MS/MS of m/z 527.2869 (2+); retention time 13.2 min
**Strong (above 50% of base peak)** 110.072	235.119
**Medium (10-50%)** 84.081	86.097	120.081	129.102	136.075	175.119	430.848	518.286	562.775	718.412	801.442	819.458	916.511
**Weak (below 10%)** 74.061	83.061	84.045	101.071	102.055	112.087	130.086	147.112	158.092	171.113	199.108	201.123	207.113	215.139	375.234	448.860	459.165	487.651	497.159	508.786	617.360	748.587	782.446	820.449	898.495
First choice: HPTTIESLR
Certainty: 0.99
PTMs: none; Precursor error: -2.1 ppm; Explained intensity: 70%; Bond coverage: 6 of 8; Protein: Signal recognition particle subunit SEC65 (SEC65, P29478); Residues: 196-204; Species: Saccharomyces cerevisiae; Measured neutral mass: 1052.559 Da; Order not fixed by the main ion series: I5-E6, S7-L8
What each peak is:
74.06 → T immonium
84.05 → E-H2O immonium
86.10 → L/I immonium
102.06 → E immonium
110.07 → H immonium
112.09 → R-NH3 immonium
158.09 → y1-NH3
171.11 → int(PT-CO)
175.12 → y1
199.11 → int(PT)
201.12 → int(SL)
215.14 → int(TI)
235.12 → b2
375.23 → y3
518.29 → prec-H2O(2+)
617.36 → y5
718.41 → y6
801.44 → y7-H2O
819.46 → y7
898.50 → y8-H2O
916.51 → y8

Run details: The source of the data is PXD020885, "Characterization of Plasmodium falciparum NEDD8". Sample organism: Saccharomyces cerevisiae. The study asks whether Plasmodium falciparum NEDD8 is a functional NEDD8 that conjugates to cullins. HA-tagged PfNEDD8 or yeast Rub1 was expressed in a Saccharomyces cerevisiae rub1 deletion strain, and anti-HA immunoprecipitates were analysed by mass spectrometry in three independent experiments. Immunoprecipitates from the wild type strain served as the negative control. Conditions of this sample: strain: BY4741; material: anti-HA immunoprecipitate of cell lysate; genotype: rub1 deletion expressing HA-tagged yeast Rub1; treatment: anti-HA immunoprecipitation; medium: YPD; extract: in-gel tryptic digest. The enzyme used for digestion was trypsin. The instrument in this experiment was Q Exactive HF; ions were fragmented by HCD.